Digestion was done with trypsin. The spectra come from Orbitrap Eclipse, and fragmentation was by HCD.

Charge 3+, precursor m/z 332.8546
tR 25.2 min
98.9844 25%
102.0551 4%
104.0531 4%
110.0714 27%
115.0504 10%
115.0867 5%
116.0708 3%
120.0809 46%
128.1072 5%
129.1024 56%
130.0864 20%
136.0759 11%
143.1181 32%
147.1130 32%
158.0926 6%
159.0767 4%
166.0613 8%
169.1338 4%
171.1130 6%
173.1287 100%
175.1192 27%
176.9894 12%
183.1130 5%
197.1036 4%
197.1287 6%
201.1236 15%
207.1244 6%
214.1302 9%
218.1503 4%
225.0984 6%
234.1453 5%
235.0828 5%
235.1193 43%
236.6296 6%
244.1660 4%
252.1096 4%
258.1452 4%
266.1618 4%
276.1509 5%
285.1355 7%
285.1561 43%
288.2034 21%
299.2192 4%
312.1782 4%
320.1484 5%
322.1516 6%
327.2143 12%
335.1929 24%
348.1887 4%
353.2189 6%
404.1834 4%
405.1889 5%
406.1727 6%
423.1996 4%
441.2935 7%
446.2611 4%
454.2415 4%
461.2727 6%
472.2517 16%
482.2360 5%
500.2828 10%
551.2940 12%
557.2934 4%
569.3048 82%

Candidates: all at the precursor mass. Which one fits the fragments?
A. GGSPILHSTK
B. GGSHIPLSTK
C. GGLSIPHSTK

It's C: GGLSIPHSTK. Matching the b and y ions to the spectrum gives 5 for A, 3 for B and 7 for C.

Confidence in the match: near certain, 99%
Labelled peaks: 110.0714 (imm(H)); 115.0504 (b2); 116.0708 (y2-NH3²⁺); 129.1024 (y1-H2O); 130.0864 (y1-NH3); 147.1130 (y1); 236.6296 (y4²⁺); 258.1452 (int. GLS); 276.1509 (y5-H2O²⁺); 285.1561 (y5²⁺); 322.1516 (int. PHS); 335.1929 (y3); 423.1996 (int. PHST); 454.2415 (y4-H2O); 472.2517 (y4); 551.2940 (y5-H2O); 569.3048 (y5)